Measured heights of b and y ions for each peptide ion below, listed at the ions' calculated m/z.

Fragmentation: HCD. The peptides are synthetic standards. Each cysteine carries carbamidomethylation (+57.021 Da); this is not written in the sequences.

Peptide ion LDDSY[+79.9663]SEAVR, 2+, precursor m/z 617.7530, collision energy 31
175.119 , 85 y1
229.118 , 48 b2
274.187 , 10 y2
344.145 , 29 b3
345.224 , 35 y3
446.184 , 25 y7(2+)
474.267 , 9 y4
503.698 , 13 y8(2+)
561.299 , 52 y5
804.329 , 60 y6
1006.388 , 100 y8
1121.415 , 78 y9

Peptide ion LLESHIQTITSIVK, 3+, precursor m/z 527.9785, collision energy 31
147.113 , 20 y1
227.175 , 24 b2
246.181 , 25 y2
359.265 , 6 y3
446.297 , 10 y4
547.345 , 20 y5
570.343 , 36 y10(2+)
580.309 , 12 b5
613.859 , 34 y11(2+)
660.429 , 7 y6
678.380 , 100 y12(2+)
693.393 , 2 b6
734.922 , 87 y13(2+)
761.477 , 23 y7
889.535 , 39 y8
922.499 , 7 b8
1002.619 , 31 y9
1035.583 , 2 b9
1139.678 , 2 y10
1223.663 , 4 b11

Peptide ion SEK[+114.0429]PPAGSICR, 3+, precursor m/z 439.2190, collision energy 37
175.119 , 22 y1
217.082 , 14 b2
224.620 , 2 y3(2+)
268.136 , 2 y4(2+)
278.640 , 7 b4(2+)
296.647 , 2 y5(2+)
327.166 , 4 b5(2+)
335.150 , 29 y2
380.692 , 14 y7(2+)
391.196 , 2 b7(2+)
429.219 , 19 y8(2+)
448.234 , 22 y3
459.220 , 30 b3
535.266 , 21 y4
556.273 , 12 b4
592.287 , 100 y5
663.324 , 48 y6
760.377 , 40 y7
857.430 , 10 y8